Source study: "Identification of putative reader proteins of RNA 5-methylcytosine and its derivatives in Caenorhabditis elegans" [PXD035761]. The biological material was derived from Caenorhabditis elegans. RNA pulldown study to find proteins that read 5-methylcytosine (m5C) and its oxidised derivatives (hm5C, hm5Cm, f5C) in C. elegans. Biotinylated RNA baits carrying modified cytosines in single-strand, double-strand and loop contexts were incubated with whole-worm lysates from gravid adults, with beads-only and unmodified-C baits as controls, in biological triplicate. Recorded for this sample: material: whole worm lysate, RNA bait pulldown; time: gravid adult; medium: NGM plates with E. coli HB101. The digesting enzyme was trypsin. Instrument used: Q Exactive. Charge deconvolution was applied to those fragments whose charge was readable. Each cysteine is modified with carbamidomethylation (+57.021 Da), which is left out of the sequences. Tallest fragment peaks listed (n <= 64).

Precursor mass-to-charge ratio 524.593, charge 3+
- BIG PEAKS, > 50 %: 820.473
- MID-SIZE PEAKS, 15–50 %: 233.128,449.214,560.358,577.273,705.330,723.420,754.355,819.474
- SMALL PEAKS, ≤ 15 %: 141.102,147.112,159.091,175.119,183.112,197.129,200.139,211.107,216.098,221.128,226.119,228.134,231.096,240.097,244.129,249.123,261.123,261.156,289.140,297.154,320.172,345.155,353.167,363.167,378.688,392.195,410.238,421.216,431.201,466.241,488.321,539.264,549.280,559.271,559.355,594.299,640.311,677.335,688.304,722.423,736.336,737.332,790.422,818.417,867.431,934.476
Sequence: RYEQQLNTFMNK
ID confidence: 0.99
PTMs: none | Formula: C68H106N20O21S | Theoretical neutral mass: 1570.7562 Da | Matched intensity: 43% | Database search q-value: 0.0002 | Residues whose order the peaks leave open: R1-Y2
What each peak is: 147.112 is y(1)+, 244.129 is y(2)-NH3+, 261.156 is y(2)+, 289.140 is b(4)++, 320.172 is b(2)+, 345.155 is NTF-H2O internal, 353.167 is b(5)++, 363.167 is NTF internal, 392.195 is y(3)+, 421.216 is a(3)+, 431.201 is b(3)-H2O+, 449.214 is b(3)+, 539.264 is y(4)+, 549.280 is a(4)+, 577.273 is b(4)+, 640.311 is y(5)+, 677.335 is a(5)+, 688.304 is b(5)-NH3+, 705.330 is b(5)+, 736.336 is y(6)-H2O+, 737.332 is y(6)-NH3+, 754.355 is y(6)+, 790.422 is a(6)+, 818.417 is b(6)+, 867.431 is y(7)+